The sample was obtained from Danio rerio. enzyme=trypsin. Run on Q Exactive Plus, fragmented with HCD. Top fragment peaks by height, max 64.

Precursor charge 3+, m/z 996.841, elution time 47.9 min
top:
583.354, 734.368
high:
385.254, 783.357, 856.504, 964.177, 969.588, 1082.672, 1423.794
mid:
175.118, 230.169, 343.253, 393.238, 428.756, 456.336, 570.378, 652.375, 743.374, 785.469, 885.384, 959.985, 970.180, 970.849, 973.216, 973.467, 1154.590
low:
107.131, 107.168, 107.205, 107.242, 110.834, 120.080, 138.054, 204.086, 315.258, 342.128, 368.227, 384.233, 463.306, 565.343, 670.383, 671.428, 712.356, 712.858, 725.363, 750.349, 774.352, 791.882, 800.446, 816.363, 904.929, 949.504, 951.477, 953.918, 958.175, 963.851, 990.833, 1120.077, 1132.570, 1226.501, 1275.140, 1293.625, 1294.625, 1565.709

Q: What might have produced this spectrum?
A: (tmt)-LLNTNALIPEDPSLC(cam)SRDS(ph)PTPLR
Estimated confidence: 0.98

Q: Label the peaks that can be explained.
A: y13-H3PO4++ (734.368) | y5 (583.354) | parent-H3PO4+++ (964.177) | b8 (1082.672) | b7 (969.588) | y13++ (783.357) | b6 (856.504) | b11 (1423.794) | y3 (385.254) | y1 (175.118) | b1 (343.253) | tag ion (230.169) | b19-H3PO4++ (1154.590) | y6-H3PO4 (652.375) | b5 (785.469) | b2 (456.336) | b3 (570.378) | y16-H3PO4++ (904.929) | y13-H2O++ (774.352) | b18++ (1120.077) | b4 (671.428) | int PED (342.128) | y16++ (953.918) | a1 (315.258) | y6 (750.349) | parent-H2O+++ (990.833) | y5-H2O (565.343) | y3-NH3 (368.227) | b21-H2O++ (1293.625) | y14-H3PO4++ (791.882) | y13 (1565.709)

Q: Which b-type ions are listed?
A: b1, b2, b3, b4, b5, b6, b7, b8, b11 and b18.

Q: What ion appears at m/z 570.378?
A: The peak at m/z 570.378 is the ion b3, which here means the first 3 residues (LLN), charge 1+.

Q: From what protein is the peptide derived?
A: Receptor-interacting protein 1 (ripk1l, Q0MSH9), residues 319 to 342.